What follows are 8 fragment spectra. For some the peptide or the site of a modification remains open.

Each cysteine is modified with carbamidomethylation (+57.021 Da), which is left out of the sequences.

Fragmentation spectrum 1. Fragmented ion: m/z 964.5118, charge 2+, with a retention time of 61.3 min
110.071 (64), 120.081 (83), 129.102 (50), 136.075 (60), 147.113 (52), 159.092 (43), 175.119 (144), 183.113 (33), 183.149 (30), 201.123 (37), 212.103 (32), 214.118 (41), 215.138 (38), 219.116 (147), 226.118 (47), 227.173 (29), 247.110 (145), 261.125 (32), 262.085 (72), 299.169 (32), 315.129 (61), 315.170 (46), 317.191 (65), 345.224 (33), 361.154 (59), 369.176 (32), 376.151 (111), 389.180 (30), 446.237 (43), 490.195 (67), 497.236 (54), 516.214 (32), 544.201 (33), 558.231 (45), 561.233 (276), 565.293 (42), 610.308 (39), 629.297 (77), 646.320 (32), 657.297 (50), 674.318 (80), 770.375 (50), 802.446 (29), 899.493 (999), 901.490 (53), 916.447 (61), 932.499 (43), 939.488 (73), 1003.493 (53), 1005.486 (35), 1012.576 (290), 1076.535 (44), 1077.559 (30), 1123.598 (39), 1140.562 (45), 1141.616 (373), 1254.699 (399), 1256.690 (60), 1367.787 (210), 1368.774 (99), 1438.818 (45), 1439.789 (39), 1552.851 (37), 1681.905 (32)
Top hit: M(+15.99)VENALLEIPSGLVEAAR 0.99
Calculated monoisotopic mass: 1927.0085 Da
Neutral mass: 1927.009 Da
Residues the ladder does not order: M1-V2, S11-V14
Annotated peaks:
175.119 → y1+
317.191 → y3+
446.237 → y4+
802.446 → y8+
899.493 → y9+
1012.576 → y10+
1141.616 → y11+
1254.699 → y12+
1367.787 → y13+
1438.818 → y14+
1552.851 → y15+
1681.905 → y16+
247.110 → b2+
376.151 → b3+
490.195 → b4+
561.233 → b5+
674.318 → b6+
916.447 → b8+
1123.598 → y11-H2O+
183.113 → b2-CH4SO+
497.236 → b5-CH4SO+
544.201 → b5-NH3+
657.297 → b6-NH3+
770.375 → b7-NH3+
219.116 → a2+
646.320 → a6+
227.173 → int. LL
299.169 → int. NAL
315.129 → int. ENA

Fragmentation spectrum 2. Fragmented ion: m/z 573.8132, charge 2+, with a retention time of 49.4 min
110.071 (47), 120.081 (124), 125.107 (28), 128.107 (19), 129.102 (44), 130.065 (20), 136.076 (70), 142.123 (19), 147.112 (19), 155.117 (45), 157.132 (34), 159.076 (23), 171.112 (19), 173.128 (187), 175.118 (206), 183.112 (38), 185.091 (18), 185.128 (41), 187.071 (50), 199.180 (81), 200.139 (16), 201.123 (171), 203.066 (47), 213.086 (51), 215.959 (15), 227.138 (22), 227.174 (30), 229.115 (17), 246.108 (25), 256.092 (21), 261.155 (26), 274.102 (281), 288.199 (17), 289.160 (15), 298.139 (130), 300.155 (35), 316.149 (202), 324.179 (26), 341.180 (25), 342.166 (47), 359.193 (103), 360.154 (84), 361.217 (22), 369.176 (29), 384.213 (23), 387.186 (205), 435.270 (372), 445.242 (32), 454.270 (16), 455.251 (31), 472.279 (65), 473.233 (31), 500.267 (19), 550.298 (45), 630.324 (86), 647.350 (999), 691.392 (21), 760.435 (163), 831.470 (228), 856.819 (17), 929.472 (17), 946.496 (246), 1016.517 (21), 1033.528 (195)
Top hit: LSDALPDFIR 0.99
Calculated monoisotopic mass: 1145.6081 Da
Neutral mass: 1145.612 Da
Residues the ladder does not order: none
Annotated peaks:
175.118 → y1+
288.199 → y2+
435.270 → y3+
550.298 → y4+
647.350 → y5+
324.179 → y5++
760.435 → y6+
831.470 → y7+
946.496 → y8+
1033.528 → y9+
201.123 → b2+
316.149 → b3+
387.186 → b4+
500.267 → b5+
630.324 → y5-NH3+
929.472 → y8-NH3+
183.112 → b2-H2O+
298.139 → b3-H2O+
369.176 → b4-H2O+
173.128 → a2+
359.193 → a4+
472.279 → a5+
157.132 → int. AL-CO
159.076 → int. DA-CO
185.091 → int. PD-CO
185.128 → int. AL
187.071 → int. DA
203.066 → int. SD
213.086 → int. PD
256.092 → int. SDA-H2O
274.102 → int. SDA
300.155 → int. DAL
360.154 → int. PDF
120.081 → immonium F

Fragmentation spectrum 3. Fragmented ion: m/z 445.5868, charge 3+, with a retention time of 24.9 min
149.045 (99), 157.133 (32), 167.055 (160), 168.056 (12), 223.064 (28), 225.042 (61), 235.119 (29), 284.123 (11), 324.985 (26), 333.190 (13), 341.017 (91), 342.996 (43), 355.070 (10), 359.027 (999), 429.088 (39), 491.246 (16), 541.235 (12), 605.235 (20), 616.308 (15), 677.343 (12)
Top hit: ALPHVQVVTGGEK 0.60
Neutral mass: 1333.739 Da
Annotated peaks:
491.246 → y5+
157.133 → a2+

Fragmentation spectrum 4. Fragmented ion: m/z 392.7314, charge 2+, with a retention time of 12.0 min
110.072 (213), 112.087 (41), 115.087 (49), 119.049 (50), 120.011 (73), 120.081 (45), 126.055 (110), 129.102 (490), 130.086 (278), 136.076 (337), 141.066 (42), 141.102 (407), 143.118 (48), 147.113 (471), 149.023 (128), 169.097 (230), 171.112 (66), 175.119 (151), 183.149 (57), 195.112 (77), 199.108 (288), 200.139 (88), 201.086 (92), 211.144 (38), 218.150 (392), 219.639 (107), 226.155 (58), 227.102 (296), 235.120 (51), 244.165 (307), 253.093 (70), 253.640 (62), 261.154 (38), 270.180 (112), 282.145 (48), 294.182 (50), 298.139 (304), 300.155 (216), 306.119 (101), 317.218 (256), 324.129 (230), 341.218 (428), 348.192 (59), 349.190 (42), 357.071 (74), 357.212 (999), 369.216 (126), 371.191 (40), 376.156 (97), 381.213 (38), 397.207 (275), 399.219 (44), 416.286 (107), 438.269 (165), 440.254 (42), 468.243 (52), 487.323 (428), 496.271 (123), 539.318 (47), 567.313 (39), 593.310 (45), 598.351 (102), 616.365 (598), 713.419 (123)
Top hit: APEAVVAK 0.99
Calculated monoisotopic mass: 783.4491 Da
Neutral mass: 783.448 Da
Residues the ladder does not order: none
Annotated peaks:
147.113 → y1+
218.150 → y2+
317.218 → y3+
416.286 → y4+
487.323 → y5+
244.165 → y5++
616.365 → y6+
713.419 → y7+
357.212 → y7++
169.097 → b2+
298.139 → b3+
468.243 → b5+
567.313 → b6+
129.102 → y1-H2O+
130.086 → y1-NH3+
200.139 → y2-H2O+
598.351 → y6-H2O+
141.102 → a2+
539.318 → a6+
143.118 → int. AV-CO
171.112 → int. AV
199.108 → int. PE-CO
201.086 → int. EA
227.102 → int. PE
270.180 → int. AVV
282.145 → int. EAV-H2O
300.155 → int. EAV
341.218 → int. AVVA
397.207 → int. PEAV

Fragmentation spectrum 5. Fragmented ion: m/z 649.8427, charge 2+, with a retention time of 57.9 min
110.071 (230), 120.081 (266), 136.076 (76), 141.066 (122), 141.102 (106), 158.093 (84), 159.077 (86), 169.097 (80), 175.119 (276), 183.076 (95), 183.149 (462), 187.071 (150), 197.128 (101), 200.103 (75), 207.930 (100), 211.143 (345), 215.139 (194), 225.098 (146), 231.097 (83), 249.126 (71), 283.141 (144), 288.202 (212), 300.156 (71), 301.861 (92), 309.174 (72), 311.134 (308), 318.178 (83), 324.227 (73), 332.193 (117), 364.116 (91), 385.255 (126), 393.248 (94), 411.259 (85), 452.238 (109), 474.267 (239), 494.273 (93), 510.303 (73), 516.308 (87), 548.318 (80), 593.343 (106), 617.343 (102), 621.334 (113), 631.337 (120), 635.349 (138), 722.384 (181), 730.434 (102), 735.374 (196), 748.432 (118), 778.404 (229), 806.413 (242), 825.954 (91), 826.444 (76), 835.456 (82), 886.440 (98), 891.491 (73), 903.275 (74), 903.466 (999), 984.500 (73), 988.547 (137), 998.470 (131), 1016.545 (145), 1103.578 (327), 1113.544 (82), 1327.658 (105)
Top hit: (-17.03)-QAQPLFDALGQK 0.99
Calculated monoisotopic mass: 1297.6667 Da
Neutral mass: 1297.671 Da
Residues the ladder does not order: Q1-A2, A8-L9, G10-K12
Annotated peaks:
332.193 → y3+
516.308 → y5+
631.337 → y6+
778.404 → y7+
891.491 → y8+
988.547 → y9+
183.076 → b2+
311.134 → b3+
283.141 → a3+
120.081 → immonium F

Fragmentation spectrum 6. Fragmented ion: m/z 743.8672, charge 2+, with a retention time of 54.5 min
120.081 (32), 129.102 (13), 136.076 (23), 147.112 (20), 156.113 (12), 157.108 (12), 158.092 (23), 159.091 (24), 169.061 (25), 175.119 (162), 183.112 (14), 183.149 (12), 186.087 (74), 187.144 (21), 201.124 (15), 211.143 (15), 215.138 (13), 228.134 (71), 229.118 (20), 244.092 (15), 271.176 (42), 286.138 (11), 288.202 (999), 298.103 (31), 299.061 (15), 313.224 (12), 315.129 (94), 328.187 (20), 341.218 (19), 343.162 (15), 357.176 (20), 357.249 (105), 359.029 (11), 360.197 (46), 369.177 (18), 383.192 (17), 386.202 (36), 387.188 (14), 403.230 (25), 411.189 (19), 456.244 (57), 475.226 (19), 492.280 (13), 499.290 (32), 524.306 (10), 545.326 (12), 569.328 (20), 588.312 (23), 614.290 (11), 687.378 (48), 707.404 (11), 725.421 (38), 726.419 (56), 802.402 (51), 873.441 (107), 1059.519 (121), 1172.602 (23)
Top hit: ANELWADVLDNAR 0.99
Calculated monoisotopic mass: 1485.7212 Da
Neutral mass: 1485.720 Da
Residues the ladder does not order: A1-N2, N11-A12
Annotated peaks:
175.119 → y1+
360.197 → y3+
475.226 → y4+
588.312 → y5+
687.378 → y6+
802.402 → y7+
873.441 → y8+
1059.519 → y9+
1172.602 → y10+
186.087 → b2+
315.129 → b3+
614.290 → b5+
157.108 → y1-H2O+
169.061 → b2-NH3+
298.103 → b3-NH3+
411.189 → b4-NH3+
158.092 → a2+
286.138 → int. ADV
328.187 → int. DVL
343.162 → int. LDN
357.176 → int. NEL
159.091 → immonium W

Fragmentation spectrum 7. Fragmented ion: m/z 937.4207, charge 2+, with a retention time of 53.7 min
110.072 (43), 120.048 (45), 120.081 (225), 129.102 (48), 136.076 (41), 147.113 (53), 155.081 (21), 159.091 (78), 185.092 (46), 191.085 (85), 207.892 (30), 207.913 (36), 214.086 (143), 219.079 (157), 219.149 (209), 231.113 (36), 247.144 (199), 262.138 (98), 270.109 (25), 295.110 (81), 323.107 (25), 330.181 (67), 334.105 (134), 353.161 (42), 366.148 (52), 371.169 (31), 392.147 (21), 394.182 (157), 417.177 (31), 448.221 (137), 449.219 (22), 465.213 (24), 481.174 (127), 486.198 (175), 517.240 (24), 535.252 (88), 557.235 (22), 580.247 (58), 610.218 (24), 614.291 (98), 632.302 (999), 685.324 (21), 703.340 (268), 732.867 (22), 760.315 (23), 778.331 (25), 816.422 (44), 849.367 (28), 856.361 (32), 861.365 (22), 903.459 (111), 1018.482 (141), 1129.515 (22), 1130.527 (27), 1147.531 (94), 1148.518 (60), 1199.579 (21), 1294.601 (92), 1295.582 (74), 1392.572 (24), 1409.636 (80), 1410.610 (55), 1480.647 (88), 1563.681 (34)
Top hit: VFM(+15.99)ADFEDSLAPSWDK 0.99
Calculated monoisotopic mass: 1872.8240 Da
Neutral mass: 1872.827 Da
Residues the ladder does not order: V1-F2
Annotated peaks:
147.113 → y1+
262.138 → y2+
448.221 → y3+
535.252 → y4+
632.302 → y5+
703.340 → y6+
816.422 → y7+
903.459 → y8+
1018.482 → y9+
1147.531 → y10+
1294.601 → y11+
1409.636 → y12+
1480.647 → y13+
247.144 → b2+
394.182 → b3+
465.213 → b4+
580.247 → b5+
856.361 → b7+
129.102 → y1-H2O+
517.240 → y4-H2O+
614.291 → y5-H2O+
685.324 → y6-H2O+
1129.515 → y10-H2O+
1392.572 → y12-NH3+
330.181 → b3-CH4SO+
219.149 → a2+
185.092 → int. PS
191.085 → int. M(+15.99)A-CO
219.079 → int. M(+15.99)A
295.110 → int. FM(+15.99)
334.105 → int. M(+15.99)AD
353.161 → int. PSW-H2O
366.148 → int. FM(+15.99)A
371.169 → int. PSW
392.147 → int. DFE
481.174 → int. FM(+15.99)AD
486.198 → int. PSWD
120.081 → immonium F
159.091 → immonium W
1130.527 → y10-H2O+ M+1

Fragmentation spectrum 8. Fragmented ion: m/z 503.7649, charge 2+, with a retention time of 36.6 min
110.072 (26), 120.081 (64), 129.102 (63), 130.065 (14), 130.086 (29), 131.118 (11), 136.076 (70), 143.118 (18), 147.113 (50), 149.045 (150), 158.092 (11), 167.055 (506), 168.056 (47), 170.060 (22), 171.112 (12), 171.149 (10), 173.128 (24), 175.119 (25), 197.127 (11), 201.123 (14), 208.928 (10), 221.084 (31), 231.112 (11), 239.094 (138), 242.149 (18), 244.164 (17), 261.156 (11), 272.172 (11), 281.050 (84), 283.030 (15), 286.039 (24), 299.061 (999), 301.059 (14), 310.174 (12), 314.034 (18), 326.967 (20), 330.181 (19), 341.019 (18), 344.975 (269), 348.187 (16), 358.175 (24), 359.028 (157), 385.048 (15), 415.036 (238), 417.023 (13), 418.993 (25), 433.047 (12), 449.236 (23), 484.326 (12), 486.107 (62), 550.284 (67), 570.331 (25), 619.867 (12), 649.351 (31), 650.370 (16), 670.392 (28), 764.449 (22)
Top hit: (-17.03)-QFVVTTSNK 0.90
Calculated monoisotopic mass: 1005.5131 Da
Neutral mass: 1005.515 Da
Residues the ladder does not order: Q1-V3
Annotated peaks:
147.113 → y1+
261.156 → y2+
348.187 → y3+
449.236 → y4+
550.284 → y5+
649.351 → y6+
358.175 → b3+
129.102 → y1-H2O+
130.086 → y1-NH3+
231.112 → a2+
330.181 → a3+
120.081 → immonium F

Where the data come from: The digesting enzyme was trypsin. Fragment spectra were generated by HCD and measured on Q Exactive.